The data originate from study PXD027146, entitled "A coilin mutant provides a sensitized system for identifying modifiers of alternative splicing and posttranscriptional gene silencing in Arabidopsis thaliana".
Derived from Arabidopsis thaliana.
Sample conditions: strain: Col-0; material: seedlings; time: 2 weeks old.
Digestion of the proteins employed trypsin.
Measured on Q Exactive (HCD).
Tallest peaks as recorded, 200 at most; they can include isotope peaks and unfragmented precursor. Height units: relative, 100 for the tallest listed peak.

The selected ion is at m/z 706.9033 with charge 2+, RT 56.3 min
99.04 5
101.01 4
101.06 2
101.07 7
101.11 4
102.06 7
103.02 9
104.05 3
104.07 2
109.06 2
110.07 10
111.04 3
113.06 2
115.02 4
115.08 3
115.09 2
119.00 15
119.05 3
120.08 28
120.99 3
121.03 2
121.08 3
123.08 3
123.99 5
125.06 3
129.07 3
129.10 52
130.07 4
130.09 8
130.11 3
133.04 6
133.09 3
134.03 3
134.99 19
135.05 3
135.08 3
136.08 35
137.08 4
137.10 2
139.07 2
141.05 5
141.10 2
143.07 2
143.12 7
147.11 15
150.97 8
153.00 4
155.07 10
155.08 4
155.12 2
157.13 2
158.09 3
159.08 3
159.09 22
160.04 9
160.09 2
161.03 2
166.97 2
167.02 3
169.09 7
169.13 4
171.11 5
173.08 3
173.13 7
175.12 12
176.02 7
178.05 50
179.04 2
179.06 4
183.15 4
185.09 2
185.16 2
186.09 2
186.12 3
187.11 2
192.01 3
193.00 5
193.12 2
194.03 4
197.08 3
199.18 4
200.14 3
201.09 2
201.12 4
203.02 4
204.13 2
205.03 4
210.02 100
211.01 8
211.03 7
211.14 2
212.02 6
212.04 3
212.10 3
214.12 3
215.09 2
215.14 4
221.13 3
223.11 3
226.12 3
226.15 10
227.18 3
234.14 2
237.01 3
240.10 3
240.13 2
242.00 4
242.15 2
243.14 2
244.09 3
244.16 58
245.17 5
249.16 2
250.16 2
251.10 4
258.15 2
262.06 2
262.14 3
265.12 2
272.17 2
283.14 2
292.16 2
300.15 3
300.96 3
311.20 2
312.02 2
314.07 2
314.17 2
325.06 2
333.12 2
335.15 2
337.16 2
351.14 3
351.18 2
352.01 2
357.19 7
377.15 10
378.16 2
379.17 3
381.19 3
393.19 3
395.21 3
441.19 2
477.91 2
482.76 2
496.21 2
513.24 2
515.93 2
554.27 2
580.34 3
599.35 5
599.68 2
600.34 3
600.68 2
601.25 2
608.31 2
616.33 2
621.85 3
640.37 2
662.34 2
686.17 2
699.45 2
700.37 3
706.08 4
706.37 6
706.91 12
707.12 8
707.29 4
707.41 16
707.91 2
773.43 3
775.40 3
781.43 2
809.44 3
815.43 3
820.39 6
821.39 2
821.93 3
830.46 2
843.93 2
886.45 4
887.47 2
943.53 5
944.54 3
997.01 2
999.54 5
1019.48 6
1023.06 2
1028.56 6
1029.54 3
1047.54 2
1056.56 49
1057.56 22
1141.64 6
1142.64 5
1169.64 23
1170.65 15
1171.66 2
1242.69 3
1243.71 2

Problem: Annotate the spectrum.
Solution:
101.11 → K immonium
102.06 → E immonium
120.08 → F immonium
121.08 → F immonium iso1
129.10 → y1-H2O+
130.09 → y1-NH3+
130.11 → y1-H2O+ iso1
143.12 → a2+
147.11 → y1+
159.09 → W immonium
160.09 → W immonium iso1
171.11 → b2+
226.15 → y2-H2O+
244.16 → y2+
245.17 → y2+ iso1
357.19 → b3+
621.85 → y10++
640.37 → y6+
830.46 → b7+
943.53 → y8+
944.54 → y8+ iso1
1056.56 → b9+
1057.56 → b9+ iso1
1141.64 → a10+
1169.64 → b10+
1170.65 → b10+ iso1
1171.66 → b10+ iso2
1242.69 → y10+

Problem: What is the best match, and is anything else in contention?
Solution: GLWLFRGPEIPK
Chance of being right: 0.98